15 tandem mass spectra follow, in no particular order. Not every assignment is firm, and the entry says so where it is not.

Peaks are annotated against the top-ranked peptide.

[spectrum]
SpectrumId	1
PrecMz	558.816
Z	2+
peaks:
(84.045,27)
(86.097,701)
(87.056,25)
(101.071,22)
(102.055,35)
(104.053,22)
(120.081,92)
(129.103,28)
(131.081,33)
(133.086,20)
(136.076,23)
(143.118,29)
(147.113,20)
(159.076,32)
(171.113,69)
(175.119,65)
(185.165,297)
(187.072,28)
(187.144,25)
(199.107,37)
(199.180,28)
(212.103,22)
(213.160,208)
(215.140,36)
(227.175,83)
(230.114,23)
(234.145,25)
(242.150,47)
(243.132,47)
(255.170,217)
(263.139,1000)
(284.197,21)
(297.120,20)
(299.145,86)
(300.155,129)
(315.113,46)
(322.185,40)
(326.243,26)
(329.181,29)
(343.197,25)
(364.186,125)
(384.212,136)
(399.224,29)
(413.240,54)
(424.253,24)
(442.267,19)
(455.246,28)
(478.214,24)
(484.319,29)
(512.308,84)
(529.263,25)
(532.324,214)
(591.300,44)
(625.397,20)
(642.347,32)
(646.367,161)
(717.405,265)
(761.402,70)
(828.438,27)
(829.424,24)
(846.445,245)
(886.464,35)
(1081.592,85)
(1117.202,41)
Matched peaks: immonium L/I 86.097 | y1 175.119 | b3 300.155 | b4 413.240 | y5 591.300 | b8 829.424
Match: DIALISDTIR (uncertain)

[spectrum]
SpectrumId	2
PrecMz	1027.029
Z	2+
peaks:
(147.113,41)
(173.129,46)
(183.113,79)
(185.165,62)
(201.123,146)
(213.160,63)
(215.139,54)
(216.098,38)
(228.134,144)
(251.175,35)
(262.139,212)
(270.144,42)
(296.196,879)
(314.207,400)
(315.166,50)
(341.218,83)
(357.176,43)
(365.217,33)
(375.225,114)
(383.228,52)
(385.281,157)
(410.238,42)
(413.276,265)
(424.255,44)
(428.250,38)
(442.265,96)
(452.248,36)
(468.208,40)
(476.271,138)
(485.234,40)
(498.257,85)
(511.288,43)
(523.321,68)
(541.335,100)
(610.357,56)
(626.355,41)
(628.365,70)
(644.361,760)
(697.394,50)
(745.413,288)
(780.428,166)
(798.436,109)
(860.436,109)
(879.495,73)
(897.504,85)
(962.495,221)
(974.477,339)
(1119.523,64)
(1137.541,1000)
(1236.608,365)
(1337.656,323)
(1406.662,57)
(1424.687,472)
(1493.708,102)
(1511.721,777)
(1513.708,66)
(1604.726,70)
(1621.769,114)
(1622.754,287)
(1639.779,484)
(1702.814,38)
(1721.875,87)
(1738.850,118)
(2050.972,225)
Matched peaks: nothing assigned
Match: none found

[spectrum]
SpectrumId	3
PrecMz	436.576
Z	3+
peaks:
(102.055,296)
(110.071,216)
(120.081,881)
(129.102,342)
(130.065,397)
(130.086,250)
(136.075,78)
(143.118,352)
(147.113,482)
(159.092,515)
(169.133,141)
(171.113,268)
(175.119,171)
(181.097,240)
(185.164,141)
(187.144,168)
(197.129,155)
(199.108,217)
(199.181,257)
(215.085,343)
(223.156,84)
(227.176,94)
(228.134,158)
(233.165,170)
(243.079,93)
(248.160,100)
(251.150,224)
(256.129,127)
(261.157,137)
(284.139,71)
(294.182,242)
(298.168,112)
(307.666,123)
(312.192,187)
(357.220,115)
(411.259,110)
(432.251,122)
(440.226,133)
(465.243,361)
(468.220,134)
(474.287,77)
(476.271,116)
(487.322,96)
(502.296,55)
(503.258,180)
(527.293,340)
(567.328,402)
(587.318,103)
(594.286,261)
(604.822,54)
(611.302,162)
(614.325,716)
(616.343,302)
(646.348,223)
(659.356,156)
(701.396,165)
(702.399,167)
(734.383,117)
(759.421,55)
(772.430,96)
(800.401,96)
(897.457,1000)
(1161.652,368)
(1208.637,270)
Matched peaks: nothing assigned
Match: unidentified

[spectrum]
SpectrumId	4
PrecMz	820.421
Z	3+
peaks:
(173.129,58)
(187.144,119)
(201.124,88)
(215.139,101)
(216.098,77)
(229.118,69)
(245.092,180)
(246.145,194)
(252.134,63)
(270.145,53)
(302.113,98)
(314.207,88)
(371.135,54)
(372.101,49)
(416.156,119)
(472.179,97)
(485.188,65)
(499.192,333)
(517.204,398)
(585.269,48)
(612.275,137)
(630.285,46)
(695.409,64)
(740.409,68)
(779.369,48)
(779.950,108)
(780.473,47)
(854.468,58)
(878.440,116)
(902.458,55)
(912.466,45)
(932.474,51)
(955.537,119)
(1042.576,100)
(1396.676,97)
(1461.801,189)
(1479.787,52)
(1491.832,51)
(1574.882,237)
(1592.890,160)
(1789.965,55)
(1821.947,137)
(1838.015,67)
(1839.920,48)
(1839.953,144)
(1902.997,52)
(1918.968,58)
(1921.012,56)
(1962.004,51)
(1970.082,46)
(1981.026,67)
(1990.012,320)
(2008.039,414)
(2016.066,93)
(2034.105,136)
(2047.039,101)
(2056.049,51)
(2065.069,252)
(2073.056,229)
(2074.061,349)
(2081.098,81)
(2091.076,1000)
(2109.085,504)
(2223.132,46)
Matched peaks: nothing assigned
Match: unidentified

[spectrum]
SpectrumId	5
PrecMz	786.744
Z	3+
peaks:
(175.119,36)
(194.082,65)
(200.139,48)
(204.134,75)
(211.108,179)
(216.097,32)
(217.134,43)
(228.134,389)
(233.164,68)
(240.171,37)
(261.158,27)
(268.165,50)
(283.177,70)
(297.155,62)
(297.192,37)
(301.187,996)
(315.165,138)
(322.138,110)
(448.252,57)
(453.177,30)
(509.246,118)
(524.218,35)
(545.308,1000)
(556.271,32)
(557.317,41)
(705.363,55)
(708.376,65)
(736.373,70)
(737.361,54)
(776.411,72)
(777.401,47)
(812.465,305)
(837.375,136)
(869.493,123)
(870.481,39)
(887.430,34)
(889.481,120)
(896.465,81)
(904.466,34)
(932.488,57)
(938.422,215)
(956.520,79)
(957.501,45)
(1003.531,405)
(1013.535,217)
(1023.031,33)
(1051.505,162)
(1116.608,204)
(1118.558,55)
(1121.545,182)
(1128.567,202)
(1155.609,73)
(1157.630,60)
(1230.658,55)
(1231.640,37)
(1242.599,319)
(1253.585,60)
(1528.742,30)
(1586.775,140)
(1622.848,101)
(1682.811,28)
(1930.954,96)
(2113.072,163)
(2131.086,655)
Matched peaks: nothing assigned
Match: unidentified

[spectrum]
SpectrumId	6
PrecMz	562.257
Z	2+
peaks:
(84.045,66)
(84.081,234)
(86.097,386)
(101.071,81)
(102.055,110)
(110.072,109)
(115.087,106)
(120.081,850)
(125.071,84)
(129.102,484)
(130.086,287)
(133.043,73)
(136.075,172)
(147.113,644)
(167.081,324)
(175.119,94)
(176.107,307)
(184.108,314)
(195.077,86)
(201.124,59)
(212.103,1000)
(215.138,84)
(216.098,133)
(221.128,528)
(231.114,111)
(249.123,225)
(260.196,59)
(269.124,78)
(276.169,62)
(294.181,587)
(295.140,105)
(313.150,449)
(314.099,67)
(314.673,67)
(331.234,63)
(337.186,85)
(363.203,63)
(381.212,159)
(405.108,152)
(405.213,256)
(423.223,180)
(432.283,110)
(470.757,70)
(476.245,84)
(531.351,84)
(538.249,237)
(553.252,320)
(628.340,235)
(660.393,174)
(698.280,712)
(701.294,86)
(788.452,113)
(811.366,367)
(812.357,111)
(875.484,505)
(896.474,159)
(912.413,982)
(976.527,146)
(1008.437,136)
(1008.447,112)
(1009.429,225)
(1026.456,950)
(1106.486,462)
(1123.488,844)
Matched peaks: nothing assigned
Match: unidentified

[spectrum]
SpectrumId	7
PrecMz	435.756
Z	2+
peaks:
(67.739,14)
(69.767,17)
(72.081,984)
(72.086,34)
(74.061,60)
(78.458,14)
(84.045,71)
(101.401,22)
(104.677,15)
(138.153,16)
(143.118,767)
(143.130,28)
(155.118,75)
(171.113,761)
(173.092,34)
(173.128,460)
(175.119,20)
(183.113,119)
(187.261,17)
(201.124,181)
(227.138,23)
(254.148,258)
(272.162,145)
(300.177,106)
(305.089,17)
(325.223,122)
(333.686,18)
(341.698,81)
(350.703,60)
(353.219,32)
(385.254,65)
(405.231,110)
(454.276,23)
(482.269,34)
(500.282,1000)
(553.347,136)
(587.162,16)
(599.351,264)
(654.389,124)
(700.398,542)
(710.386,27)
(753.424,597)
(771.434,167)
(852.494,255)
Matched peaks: nothing assigned
Match: none found

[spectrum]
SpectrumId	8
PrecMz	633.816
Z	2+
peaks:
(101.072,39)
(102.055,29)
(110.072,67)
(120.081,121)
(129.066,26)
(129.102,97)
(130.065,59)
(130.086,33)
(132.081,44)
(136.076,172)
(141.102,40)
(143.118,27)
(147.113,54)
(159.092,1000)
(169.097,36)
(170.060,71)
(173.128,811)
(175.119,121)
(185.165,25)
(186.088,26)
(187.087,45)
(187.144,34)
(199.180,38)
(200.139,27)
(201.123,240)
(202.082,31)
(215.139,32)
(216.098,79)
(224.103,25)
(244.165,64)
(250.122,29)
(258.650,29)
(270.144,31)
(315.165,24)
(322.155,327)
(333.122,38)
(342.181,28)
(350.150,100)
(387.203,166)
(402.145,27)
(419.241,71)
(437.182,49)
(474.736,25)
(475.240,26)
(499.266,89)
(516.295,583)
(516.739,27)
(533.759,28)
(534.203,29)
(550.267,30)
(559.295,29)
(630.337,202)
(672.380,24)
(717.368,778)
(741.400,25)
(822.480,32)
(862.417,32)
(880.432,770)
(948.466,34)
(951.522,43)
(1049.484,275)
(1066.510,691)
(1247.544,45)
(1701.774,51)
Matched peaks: nothing assigned
Match: unidentified

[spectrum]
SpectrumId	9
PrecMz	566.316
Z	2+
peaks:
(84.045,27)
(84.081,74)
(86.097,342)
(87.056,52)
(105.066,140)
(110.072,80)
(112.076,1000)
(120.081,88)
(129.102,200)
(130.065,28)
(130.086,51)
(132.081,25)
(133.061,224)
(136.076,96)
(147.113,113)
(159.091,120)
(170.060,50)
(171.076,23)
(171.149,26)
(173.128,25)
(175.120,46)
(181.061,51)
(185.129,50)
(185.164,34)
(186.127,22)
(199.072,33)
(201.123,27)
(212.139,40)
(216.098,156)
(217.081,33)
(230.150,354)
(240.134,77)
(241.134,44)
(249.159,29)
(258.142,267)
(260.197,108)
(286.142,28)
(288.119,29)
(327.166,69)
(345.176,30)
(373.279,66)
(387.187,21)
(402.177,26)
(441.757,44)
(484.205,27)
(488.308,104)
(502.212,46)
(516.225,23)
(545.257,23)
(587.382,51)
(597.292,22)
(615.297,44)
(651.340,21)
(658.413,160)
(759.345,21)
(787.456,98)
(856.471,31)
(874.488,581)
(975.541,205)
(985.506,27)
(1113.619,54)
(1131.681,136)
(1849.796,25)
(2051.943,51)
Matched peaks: immonium E-H2O 84.045 | immonium K-NH3 84.081 | immonium L/I 86.097 | y1-H2O 129.102 | y1-NH3 130.086 | y1 147.113 | a2 230.150 | b2-H2O 240.134 | b2 258.142 | y2 260.197 | b3 387.187 | b4 516.225 | y7-H2O 856.471 | y7 874.488 | b8 985.506
Match: EKEELKDLK (uncertain)

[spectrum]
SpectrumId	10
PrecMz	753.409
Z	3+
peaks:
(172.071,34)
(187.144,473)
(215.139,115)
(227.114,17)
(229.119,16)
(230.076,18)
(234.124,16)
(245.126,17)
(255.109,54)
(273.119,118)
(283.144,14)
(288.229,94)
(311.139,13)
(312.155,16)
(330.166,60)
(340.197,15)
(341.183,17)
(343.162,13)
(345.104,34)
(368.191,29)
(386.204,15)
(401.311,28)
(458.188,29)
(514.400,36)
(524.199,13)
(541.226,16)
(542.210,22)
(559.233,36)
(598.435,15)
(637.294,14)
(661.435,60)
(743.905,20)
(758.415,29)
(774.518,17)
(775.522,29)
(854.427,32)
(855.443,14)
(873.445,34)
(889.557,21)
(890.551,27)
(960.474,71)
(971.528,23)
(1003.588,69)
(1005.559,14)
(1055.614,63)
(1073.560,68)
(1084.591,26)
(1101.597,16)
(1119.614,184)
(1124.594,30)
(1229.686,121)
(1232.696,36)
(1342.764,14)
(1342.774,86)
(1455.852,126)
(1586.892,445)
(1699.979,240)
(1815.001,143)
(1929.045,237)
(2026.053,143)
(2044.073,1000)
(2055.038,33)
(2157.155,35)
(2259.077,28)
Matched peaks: nothing assigned
Match: no confident match

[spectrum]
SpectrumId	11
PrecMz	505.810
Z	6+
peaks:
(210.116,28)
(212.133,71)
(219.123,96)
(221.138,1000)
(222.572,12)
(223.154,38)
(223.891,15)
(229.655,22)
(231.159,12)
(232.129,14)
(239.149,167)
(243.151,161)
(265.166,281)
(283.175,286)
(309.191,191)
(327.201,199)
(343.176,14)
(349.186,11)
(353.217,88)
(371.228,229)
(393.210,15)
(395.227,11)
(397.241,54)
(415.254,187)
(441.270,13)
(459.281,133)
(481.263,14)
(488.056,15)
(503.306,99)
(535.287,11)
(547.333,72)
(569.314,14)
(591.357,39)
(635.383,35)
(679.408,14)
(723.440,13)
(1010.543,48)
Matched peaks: nothing assigned
Match: none found

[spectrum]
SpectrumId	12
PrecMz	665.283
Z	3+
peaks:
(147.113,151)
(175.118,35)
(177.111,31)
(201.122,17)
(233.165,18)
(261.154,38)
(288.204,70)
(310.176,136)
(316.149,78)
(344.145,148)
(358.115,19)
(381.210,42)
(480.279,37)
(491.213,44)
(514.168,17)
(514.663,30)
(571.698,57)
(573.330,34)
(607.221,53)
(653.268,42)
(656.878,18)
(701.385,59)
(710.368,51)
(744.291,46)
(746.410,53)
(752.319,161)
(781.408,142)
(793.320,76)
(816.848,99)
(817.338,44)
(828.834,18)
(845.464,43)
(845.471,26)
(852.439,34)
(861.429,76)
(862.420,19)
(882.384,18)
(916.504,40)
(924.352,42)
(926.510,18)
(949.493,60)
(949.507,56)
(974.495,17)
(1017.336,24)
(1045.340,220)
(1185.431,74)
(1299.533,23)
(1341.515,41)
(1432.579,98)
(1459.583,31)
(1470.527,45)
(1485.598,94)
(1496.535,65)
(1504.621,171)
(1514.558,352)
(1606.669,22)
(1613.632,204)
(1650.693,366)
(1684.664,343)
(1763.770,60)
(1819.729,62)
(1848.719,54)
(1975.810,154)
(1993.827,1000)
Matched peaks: nothing assigned
Match: unassigned

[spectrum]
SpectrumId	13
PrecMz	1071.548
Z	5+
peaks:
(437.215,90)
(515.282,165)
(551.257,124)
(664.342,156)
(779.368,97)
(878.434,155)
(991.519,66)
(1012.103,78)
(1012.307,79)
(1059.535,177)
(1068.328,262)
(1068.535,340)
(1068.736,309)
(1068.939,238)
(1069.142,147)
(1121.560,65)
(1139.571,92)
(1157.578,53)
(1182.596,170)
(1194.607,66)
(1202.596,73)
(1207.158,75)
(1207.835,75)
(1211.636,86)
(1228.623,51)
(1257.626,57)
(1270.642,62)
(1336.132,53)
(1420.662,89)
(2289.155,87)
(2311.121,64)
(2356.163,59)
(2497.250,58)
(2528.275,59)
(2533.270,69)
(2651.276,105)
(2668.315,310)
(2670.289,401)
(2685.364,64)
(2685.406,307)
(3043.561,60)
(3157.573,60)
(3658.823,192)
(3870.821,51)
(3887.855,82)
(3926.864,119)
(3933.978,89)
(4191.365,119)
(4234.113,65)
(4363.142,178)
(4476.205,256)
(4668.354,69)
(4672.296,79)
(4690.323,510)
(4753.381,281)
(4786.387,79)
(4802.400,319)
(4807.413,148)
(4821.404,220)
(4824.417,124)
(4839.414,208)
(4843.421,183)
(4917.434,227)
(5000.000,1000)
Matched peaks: nothing assigned
Match: not identified

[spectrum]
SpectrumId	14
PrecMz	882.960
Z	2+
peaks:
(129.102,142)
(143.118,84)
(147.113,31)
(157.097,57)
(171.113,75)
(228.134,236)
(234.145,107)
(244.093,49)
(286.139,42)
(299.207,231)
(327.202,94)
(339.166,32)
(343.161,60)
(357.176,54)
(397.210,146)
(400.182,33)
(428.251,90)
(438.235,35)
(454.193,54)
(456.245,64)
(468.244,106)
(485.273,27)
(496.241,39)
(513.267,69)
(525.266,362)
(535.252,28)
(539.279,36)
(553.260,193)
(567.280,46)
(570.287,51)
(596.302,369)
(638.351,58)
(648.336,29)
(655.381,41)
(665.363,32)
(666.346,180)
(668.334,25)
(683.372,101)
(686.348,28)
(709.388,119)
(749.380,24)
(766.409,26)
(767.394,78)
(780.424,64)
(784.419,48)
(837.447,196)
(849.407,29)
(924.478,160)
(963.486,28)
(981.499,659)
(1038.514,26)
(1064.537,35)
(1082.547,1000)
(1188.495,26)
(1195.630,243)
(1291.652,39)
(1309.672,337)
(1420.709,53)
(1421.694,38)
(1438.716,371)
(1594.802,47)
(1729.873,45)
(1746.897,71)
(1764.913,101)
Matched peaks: nothing assigned
Match: no peptide assigned

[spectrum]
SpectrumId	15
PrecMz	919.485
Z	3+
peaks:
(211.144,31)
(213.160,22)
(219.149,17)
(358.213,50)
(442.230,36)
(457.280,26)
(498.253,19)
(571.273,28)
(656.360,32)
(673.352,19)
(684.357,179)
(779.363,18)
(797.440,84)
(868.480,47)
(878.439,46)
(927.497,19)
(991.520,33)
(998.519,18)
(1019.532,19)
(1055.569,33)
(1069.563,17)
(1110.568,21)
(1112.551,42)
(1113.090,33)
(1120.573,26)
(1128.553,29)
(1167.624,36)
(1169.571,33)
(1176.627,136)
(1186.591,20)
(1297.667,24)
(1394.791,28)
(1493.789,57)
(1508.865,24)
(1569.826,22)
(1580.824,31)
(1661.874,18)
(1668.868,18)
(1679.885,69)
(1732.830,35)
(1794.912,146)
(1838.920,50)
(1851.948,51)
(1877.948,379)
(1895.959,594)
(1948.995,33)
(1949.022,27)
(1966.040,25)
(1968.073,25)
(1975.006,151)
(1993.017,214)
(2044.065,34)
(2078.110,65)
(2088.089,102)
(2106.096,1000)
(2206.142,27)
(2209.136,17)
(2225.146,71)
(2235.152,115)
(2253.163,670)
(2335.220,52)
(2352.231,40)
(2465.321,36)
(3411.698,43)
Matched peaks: nothing assigned
Match: no reliable match

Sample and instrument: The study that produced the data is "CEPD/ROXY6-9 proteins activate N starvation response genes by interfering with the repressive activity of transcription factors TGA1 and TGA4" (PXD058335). The origin of the sample is Arabidopsis thaliana. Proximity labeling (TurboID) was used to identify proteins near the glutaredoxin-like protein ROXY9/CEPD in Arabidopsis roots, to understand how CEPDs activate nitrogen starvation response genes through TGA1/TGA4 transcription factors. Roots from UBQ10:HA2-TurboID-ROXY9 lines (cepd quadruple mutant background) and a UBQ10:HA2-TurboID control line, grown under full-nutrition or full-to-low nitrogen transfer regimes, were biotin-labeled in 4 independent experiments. Protein cleavage by trypsin. Note that the instrument was Q Exactive HF. Multiply charged fragments may be listed at their singly charged m/z, since the data were charge-deconvoluted.